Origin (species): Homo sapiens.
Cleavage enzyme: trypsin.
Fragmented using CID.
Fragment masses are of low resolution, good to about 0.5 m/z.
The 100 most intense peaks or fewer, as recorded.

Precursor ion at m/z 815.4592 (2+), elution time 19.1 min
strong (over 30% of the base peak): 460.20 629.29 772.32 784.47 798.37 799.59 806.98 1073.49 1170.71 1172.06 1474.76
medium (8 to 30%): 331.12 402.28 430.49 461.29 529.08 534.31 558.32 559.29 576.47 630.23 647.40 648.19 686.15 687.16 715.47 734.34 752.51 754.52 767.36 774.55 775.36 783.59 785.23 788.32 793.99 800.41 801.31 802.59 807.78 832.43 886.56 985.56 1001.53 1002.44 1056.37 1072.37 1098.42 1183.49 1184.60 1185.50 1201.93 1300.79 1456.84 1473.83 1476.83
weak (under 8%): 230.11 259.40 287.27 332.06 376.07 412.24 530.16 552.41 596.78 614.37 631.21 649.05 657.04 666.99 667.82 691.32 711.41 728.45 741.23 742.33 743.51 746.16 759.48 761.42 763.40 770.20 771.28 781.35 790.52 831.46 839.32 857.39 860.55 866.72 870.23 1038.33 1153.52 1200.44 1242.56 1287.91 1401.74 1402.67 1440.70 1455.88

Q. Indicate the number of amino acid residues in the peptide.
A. 14 residues in total.

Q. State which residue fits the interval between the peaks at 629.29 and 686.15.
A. The residue matching the gap of 56.86 is glycine (G), residue mass 57.02.

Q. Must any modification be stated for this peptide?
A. Yes. Modification list: a TMT 6/10/11-plex tag on the N-terminus.

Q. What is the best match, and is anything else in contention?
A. [+229.1629]-TVQAGLGQADALTR
Match confidence: high, 99%

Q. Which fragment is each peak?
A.
b1: 331.12
a2: 402.28
b2-H2O: 412.24
y4: 460.20
y4+i: 461.29
b3: 558.32
b4: 629.29
b4+i: 630.23
b5: 686.15
y7: 774.55
b6-H2O: 781.35
y8: 831.46
b7-NH3: 839.32
y10: 1001.53
y11: 1072.37
b10-NH3: 1153.52
b10: 1170.71
y12-NH3: 1183.49
y12: 1200.44
b13: 1455.88

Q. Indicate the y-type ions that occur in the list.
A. y4, y7, y8, y10, y11 and y12.

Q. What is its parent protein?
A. tRNA (guanosine(18)-2'-O)-methyltransferase TARBP1 (TARBP1, Q13395), residues 268 to 281.

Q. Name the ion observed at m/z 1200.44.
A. The signal at m/z 1200.44 corresponds to y12, namely the last 12 residues (QAGLGQADALTR), charge 1+.

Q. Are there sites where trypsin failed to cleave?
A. No missed cleavages.